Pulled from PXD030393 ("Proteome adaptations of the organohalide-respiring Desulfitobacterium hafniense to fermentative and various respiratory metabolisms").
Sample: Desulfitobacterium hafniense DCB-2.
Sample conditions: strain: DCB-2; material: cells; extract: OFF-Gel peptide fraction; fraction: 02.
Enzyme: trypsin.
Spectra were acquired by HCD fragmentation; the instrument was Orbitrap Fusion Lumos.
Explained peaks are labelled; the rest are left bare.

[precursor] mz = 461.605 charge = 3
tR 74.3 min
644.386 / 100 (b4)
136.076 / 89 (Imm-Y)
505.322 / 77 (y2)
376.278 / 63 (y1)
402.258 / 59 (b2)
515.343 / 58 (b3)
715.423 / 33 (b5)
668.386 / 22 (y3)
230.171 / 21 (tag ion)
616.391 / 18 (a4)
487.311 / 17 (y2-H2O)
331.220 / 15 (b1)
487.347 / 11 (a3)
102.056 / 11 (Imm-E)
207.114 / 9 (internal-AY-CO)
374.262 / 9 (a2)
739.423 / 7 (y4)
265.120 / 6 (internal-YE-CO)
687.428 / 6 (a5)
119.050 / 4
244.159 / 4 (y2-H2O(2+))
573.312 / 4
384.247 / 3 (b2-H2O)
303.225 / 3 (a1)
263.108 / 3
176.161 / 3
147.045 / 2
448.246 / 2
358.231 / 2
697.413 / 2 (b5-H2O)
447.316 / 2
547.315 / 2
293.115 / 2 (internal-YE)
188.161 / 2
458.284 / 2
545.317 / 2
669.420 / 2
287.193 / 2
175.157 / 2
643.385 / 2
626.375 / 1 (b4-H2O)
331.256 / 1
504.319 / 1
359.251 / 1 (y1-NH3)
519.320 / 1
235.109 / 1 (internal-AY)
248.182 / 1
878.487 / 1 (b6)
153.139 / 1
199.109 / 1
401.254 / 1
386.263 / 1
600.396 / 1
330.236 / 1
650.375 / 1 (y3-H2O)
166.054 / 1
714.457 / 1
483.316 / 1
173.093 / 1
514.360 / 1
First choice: [+229.1629]-TALEAYEK[+229.1629] 99%
Calculated mass: 1381.7859 Da
Bond coverage: 7 of 7
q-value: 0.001
Protein match: Bifunctional purine biosynthesis protein PurH (purH, B8FP05)
Taxon: Desulfitobacterium hafniense
Stretches of unproven order: none